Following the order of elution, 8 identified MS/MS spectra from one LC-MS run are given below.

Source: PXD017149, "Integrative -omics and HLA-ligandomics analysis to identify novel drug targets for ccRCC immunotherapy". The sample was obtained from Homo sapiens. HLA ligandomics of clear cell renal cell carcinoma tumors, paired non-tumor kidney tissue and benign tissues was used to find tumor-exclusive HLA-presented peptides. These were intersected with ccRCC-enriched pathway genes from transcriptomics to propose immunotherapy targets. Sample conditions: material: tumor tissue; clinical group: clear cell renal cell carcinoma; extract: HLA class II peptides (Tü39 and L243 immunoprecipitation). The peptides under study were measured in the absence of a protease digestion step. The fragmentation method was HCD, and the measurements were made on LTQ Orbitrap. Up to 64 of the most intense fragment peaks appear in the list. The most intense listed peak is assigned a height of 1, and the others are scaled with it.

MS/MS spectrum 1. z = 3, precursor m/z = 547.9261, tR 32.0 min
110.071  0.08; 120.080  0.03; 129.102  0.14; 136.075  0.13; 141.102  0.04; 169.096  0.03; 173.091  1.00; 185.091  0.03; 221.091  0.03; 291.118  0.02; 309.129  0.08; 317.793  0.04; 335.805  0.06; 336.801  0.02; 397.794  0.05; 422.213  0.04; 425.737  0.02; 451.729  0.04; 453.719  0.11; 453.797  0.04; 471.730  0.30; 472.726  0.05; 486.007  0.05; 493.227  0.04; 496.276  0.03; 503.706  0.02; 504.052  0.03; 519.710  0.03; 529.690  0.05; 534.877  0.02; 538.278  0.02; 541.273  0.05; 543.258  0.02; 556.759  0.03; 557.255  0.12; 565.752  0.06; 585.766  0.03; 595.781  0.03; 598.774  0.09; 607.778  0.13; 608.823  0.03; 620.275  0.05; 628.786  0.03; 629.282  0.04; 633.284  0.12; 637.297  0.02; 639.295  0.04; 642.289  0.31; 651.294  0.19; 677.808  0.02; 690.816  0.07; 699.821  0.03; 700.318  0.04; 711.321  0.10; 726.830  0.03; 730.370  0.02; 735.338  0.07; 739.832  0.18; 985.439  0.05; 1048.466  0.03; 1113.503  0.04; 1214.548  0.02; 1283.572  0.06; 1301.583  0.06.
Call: NGHLYREDQTSPAPG (almost certain)
Elemental formula: C69H104N22O25; Share of listed intensity explained: 57%; From protein: Phosphoinositide-3-kinase-interacting protein 1 (PIK3IP1, Q96FE7); Observed mass: 1640.756 Da; Order taken from the database: N1-H3, Y5-D8, P14-G15
Assignments:
173.091 → y2+
642.289 → b11-H2O++
651.294 → b11++
607.778 → b10++
136.075 → Y immonium
557.255 → b9++
598.774 → b10-H2O++
309.129 → b3+
110.071 → H immonium
690.816 → b12-H2O++
735.338 → b13++
1301.583 → b11+
1283.572 → b11-H2O+
985.439 → b8+
1113.503 → b9+
493.227 → b8++
700.318 → b12++ iso1
141.102 → internal-PA-CO
422.213 → b4+
185.091 → internal-SP
699.821 → b12++
169.096 → internal-PA
726.830 → b13-NH3++
291.118 → b3-H2O+
1214.548 → b10+

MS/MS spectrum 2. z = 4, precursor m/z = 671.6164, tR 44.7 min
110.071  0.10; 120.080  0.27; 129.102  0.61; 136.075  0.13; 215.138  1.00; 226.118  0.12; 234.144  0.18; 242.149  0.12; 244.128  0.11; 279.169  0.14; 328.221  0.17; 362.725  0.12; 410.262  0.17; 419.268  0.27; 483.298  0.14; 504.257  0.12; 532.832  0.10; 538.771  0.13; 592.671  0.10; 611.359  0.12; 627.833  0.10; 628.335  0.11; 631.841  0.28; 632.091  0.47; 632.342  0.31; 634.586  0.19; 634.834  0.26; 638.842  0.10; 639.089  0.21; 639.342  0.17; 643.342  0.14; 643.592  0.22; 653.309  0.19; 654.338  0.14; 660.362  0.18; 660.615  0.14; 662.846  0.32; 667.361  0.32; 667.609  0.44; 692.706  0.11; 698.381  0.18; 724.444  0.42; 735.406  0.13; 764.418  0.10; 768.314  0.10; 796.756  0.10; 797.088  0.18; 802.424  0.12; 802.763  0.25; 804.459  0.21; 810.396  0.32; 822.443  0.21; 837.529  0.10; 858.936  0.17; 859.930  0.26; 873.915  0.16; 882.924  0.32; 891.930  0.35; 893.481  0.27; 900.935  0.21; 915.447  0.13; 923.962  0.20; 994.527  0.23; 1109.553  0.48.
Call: IQRTPKIQVYSRHPAENGKSNFL (almost certain)
Elemental formula: C119H191N37O34; Share of listed intensity explained: 38%; From protein: Beta-2-microglobulin (B2M, P61769); Observed mass: 2682.436 Da; Order taken from the database: R3-K6, Y10-H13, P14-A15, E16-G18, F22-L23
Assignments:
667.609 → precursor-NH3++++ iso1
724.444 → b6+
667.361 → precursor-NH3++++
810.396 → y14++
120.080 → F immonium
419.268 → b7++
859.930 → y15++
802.763 → b21+++ iso1
643.592 → y22++++ iso1
804.459 → b13++
923.962 → y16++
410.262 → b7-H2O++
483.298 → b8++
279.169 → y2+
643.342 → y22++++
915.447 → y16-NH3++
735.406 → b19+++
136.075 → Y immonium
538.771 → y10++
362.725 → b6++
802.424 → b21+++
242.149 → b2+
692.706 → b18+++
764.418 → b20+++
110.071 → H immonium
592.671 → b15+++
532.832 → b9++
837.529 → b7+

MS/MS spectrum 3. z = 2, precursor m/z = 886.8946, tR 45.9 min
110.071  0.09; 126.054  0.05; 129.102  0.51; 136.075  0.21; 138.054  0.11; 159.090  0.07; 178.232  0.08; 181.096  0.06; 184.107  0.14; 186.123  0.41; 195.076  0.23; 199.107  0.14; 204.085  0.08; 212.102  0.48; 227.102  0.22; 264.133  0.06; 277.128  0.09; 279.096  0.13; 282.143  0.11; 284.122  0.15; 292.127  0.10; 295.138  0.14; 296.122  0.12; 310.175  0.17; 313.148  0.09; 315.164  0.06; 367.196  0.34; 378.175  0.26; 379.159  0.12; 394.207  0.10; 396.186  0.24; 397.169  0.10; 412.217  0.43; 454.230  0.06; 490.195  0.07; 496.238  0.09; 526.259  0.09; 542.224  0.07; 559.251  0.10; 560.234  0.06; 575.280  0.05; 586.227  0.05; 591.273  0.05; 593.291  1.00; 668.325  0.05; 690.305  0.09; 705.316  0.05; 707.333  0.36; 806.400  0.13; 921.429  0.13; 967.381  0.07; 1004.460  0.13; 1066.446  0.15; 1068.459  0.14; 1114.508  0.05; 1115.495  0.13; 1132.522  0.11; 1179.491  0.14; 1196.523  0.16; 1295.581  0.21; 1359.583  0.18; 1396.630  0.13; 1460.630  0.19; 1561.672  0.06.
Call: NPTTYQM(ox)DVNPEGKY (almost certain)
Elemental formula: C76H113N19O28S; Share of listed intensity explained: 77%; From protein: Epidermal growth factor receptor (EGFR, P00533); Observed mass: 1771.775 Da; Order taken from the database: N1-P2, K14-Y15
Assignments:
593.291 → y5+
212.102 → b2+
412.217 → internal-PEGK
186.123 → internal-GK
707.333 → y6+
367.196 → y3+
396.186 → b4-H2O+
195.076 → b2-NH3+
227.102 → internal-PE
136.075 → Y immonium
1295.581 → y11-CH4SO+
1460.630 → y12+
1359.583 → y11+
310.175 → y2+
1196.523 → y10+
284.122 → internal-PEG
1066.446 → b9+
1179.491 → y10-NH3+
1068.459 → y9+
184.107 → a2+
295.138 → b3-H2O+
199.107 → internal-PT
806.400 → y7+
1004.460 → y9-CH4SO+
921.429 → y8+
1396.630 → y12-CH4SO+
296.122 → b3-NH3+
1132.522 → y10-CH4SO+
559.251 → b5-H2O+
292.127 → internal-YQ
397.169 → b4-NH3+
690.305 → y6-NH3+
313.148 → b3+
496.238 → y4+
490.195 → internal-QM(ox)DV
967.381 → b8+
181.096 → internal-PT-H2O
1561.672 → y13+
264.133 → internal-YQ-CO
315.164 → internal-EGK
560.234 → b5-NH3+
705.316 → b6+
575.280 → y5-H2O+
591.273 → internal-PTTYQ

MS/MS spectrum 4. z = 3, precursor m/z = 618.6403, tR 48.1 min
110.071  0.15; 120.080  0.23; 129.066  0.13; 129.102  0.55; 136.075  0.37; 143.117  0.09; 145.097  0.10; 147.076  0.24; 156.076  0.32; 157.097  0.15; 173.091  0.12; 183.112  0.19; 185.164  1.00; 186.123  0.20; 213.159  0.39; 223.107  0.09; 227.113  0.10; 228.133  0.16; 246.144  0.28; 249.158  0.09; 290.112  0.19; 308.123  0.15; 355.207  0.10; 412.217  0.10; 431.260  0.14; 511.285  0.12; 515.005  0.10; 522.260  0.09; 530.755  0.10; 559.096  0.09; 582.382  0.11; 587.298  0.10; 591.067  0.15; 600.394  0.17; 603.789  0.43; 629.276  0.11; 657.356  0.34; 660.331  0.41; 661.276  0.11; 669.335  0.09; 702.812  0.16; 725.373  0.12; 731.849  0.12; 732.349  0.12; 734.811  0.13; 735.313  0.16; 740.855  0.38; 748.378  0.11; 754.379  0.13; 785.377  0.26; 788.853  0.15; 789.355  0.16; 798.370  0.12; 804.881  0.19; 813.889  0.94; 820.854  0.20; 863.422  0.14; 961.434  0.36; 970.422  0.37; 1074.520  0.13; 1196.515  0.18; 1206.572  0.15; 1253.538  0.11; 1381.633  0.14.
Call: GAVGSYIYDRDPEGKVQ (almost certain)
Elemental formula: C81H124N22O28; Share of listed intensity explained: 36%; From protein: Cysteine-rich protein 2 (CRIP2, P52943); Observed mass: 1852.899 Da; Order taken from the database: G1-A2, S5-Y6, D9-D11, P12-E13, G14-K15
Assignments:
813.889 → y14++
603.789 → y10++
660.331 → y11++
136.075 → Y immonium
657.356 → y6+
246.144 → y2+
785.377 → y13++
147.076 → y1+
290.112 → internal-GSY-H2O
804.881 → b15++
228.133 → b3+
308.123 → internal-GSY
1206.572 → y10+
431.260 → y4+
863.422 → y15++
129.066 → b2+
511.285 → internal-PEGKV
412.217 → internal-PEGK
522.260 → y9++

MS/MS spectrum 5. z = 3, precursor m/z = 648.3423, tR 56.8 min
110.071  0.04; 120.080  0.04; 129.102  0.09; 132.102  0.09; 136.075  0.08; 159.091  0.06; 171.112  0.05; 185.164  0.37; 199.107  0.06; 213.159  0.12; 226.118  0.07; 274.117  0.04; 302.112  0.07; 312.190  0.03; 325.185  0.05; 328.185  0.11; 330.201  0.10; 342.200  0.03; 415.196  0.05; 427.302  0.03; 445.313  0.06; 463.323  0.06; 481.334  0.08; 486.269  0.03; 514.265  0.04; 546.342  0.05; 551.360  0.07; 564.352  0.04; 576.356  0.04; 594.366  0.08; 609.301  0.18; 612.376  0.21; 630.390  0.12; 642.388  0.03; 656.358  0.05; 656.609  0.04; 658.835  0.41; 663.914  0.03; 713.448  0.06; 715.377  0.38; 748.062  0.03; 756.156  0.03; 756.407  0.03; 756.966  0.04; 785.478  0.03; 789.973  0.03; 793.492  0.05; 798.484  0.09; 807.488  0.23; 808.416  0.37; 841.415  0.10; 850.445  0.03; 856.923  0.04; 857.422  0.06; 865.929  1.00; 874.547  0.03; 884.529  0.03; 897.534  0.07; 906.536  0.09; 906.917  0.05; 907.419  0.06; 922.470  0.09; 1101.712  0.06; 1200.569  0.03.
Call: VIDWLVSNQSVRNRQE (highly likely)
Elemental formula: C83H135N27O27; Share of listed intensity explained: 55%; From protein: Pleckstrin (PLEK, P08567); Observed mass: 1942.005 Da; Order taken from the database: S7-E16
Assignments:
865.929 → y14++
658.835 → y11++
715.377 → y12++
808.416 → y13++
185.164 → a2+
609.301 → y10++
213.159 → b2+
328.185 → b3+
922.470 → y15++
302.112 → internal-DW
159.091 → W immonium
857.422 → y14-NH3++
415.196 → y3-NH3+
514.265 → b4+
274.117 → internal-DW-CO
856.923 → y14-H2O++
486.269 → a4+
1200.569 → y10-NH3+

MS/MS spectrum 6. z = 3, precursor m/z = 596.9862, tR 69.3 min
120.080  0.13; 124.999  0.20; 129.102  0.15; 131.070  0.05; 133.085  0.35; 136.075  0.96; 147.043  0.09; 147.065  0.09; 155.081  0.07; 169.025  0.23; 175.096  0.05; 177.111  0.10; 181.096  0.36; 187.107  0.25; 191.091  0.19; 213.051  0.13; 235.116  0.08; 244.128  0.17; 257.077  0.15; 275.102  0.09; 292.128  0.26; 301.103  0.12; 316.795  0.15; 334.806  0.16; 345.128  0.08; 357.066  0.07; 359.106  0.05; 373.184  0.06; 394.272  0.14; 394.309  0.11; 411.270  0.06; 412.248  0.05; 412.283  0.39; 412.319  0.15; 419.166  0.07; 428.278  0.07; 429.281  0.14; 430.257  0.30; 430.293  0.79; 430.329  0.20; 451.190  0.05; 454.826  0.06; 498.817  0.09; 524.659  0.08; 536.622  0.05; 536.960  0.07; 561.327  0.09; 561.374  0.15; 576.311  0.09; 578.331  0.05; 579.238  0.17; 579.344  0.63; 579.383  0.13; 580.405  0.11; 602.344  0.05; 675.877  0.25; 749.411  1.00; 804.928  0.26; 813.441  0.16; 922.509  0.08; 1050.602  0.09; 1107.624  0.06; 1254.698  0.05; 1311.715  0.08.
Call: YQFFIRASTVKGFGPA (highly likely)
Elemental formula: C86H125N21O21; Share of listed intensity explained: 33%; From protein: Receptor-type tyrosine-protein phosphatase kappa (PTPRK, Q15262); Observed mass: 1787.937 Da; Order taken from the database: I5-V10, K11-F13, P15-A16
Assignments:
749.411 → y14++
136.075 → Y immonium
292.128 → b2+
804.928 → y15-NH3++
187.107 → y2+
675.877 → y13++
244.128 → y3+
813.441 → y15++
120.080 → F immonium
275.102 → b2-NH3+
576.311 → y6+
373.184 → y4-H2O+
602.344 → y12++

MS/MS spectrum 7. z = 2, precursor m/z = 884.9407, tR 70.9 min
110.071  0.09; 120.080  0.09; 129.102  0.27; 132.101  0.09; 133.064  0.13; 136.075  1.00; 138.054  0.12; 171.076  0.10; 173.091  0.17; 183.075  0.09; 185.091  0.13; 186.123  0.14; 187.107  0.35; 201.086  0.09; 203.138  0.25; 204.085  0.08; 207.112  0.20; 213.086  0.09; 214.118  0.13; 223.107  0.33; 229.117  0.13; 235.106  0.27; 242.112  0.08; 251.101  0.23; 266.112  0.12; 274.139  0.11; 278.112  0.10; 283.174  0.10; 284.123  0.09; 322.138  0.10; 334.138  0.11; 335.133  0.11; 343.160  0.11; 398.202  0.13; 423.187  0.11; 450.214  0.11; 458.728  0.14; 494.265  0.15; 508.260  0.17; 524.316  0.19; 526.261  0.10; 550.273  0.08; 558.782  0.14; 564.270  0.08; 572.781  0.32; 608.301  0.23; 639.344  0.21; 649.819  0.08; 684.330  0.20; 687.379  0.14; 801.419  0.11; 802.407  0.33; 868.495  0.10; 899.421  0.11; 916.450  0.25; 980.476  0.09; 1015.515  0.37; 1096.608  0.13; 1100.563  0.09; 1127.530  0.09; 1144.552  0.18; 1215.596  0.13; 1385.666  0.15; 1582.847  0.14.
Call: DPGKQLYNVEATSYAL (almost certain)
Elemental formula: C79H121N19O27; Share of listed intensity explained: 71%; From protein: Complement C3 (C3, P01024); Observed mass: 1767.867 Da; Order taken from the database: D1-P2, G3-K4, T12-Y14
Assignments:
136.075 → Y immonium
1015.515 → b9+
802.407 → b7+
223.107 → internal-SY-CO
572.781 → b10++
235.106 → internal-YA
916.450 → b8+
203.138 → y2+
608.301 → b11++
251.101 → internal-SY
639.344 → b6+
207.112 → internal-YA-CO
524.316 → internal-PGKQL
1144.552 → b10+
508.260 → b9++
173.091 → internal-AT
1385.666 → b13-H2O+
186.123 → internal-GK
687.379 → internal-PGKQLY
458.728 → b8++
398.202 → b4+
185.091 → a2+
229.117 → internal-VE
1215.596 → b11+
214.118 → internal-NV
343.160 → internal-NVE
423.187 → internal-ATSY
450.214 → b8-NH3++
899.421 → b8-NH3+
526.261 → b5+
278.112 → internal-YN
322.138 → internal-SYA
283.174 → internal-PGK
1127.530 → b10-NH3+
183.075 → internal-EA-H2O
213.086 → b2+
201.086 → internal-EA
132.101 → y1+
649.819 → b12-H2O++
242.112 → a3+
564.270 → b10-NH3++

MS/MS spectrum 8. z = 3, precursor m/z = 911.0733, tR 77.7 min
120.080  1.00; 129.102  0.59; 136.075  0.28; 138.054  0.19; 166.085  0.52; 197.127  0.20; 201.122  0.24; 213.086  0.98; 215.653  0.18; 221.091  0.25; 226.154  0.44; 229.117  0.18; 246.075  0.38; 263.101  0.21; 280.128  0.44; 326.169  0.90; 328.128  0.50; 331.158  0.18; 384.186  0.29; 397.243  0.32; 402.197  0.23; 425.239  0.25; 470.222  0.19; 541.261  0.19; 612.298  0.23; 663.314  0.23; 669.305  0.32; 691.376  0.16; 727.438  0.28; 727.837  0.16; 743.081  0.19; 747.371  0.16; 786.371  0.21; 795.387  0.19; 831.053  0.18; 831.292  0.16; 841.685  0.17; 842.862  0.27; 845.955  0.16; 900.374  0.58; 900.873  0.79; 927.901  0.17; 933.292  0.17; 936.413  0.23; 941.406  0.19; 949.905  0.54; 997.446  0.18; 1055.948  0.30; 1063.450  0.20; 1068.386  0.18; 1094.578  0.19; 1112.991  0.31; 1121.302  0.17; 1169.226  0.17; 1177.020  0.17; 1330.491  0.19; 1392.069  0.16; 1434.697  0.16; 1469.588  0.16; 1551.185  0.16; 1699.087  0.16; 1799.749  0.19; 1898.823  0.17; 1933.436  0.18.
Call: DSKAPKPEDIDEEDDDVPDLVENF (highly likely)
Elemental formula: C116H175N27O49; Share of listed intensity explained: 42%; From protein: Transcription factor BTF3 homolog 4 (BTF3L4, Q96K17); Observed mass: 2730.198 Da; Order taken from the database: D1-K3, P5-E12, P18-D19, L20-E22
Assignments:
120.080 → F immonium
326.169 → internal-PDL
900.873 → b16++ iso1
900.374 → b16++
949.905 → b17++
166.085 → y1+
280.128 → y2+
1055.948 → b19++
384.186 → b4-H2O+
842.862 → b15++
425.239 → internal-VPDL
402.197 → b4+
663.314 → b12++
263.101 → y2-NH3+
941.406 → b17-NH3++
1799.749 → b16+
470.222 → internal-KPED
331.158 → b3+
1898.823 → b17+
727.837 → b13++